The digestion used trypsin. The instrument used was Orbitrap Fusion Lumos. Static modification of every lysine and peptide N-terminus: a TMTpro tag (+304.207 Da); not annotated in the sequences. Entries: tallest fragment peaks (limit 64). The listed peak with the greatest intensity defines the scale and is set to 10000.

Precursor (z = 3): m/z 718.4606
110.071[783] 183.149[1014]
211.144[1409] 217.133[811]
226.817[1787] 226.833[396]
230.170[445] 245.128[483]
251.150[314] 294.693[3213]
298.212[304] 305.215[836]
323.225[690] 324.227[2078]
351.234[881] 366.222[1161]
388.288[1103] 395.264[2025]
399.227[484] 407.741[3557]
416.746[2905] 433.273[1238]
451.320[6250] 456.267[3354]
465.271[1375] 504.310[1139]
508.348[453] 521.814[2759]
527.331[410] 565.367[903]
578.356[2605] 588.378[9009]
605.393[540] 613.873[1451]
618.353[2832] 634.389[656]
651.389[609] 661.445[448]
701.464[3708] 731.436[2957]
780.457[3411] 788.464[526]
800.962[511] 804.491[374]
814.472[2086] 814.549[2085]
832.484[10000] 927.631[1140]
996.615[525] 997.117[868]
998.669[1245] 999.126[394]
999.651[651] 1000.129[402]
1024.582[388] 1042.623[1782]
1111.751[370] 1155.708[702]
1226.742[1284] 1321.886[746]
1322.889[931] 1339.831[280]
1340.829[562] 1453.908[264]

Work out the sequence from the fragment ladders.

The precursor m/z of 718.4606 at charge 3+ translates to a neutral mass of 2152.360 Da.

y ladder, starting at 19.018 for water plus a proton, read from the C-terminus:
y1 451.320: +432.302 = K(+304.21)
y2 588.378: +137.058 = H
y3 701.464: +113.086 = L/I
y4 814.549: +113.085 = L/I
y5 927.631: +113.082 = L/I
y6 998.669: +71.038 = A
y7 1111.751: +113.082 = L/I
y9 1321.886: +210.135 = a gap, perhaps L/I + P
Subtract the last y ion from the whole peptide (MH+): 831.48 = a gap (residues unknown)

Start at 1.007 (a proton) and follow the b series from the N-terminus:
b1 433.273: +432.266 = Q with the terminal +304.21
b2 504.310: +71.037 = A
b3 618.353: +114.043 = N
b4 731.436: +113.083 = L/I
b5 832.484: +101.048 = T
b7 1042.623: +210.139 = a gap, perhaps L/I + P
b8 1155.708: +113.085 = L/I
b9 1226.742: +71.034 = A
b10 1339.831: +113.089 = L/I

Reading, N- to C-terminus: QANLT[210.139 Da]LALLLHK (unresolved stretches are given as masses). L is written for L/I.

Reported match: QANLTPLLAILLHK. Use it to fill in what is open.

The gap of 210.139 is PL, calculated 210.137.
Calculated mass 2152.359 Da; observed 2152.360 Da.

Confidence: confident
Identified fragments: 832.48 [b5] | 588.38 [y2] | 451.32 [y1] | 701.46 [y3] | 294.69 [y2++] | 731.44 [b4] | 618.35 [b3] | 814.47 [b5-H2O] | 814.55 [y4] | 324.23 [PLL internal] | 395.26 [PLLA internal] | 1042.62 [b7] | 211.14 [PL internal] | 1226.74 [b9] | 998.67 [y6] | 433.27 [b1] | 927.63 [y5] | 504.31 [b2] | 183.15 [PL-CO internal] | 1322.89 [y9 isotope] | 351.23 [y3++] | 305.22 [whole tag] | 110.07 [imm H] | 1321.89 [y9] | 1155.71 [b8] | 508.35 [PLLAI internal] | 661.45 [y9++] | 804.49 [a5] | 1111.75 [y7] | 251.15 [LH internal] | 298.21 [LLA internal] | 1339.83 [b10]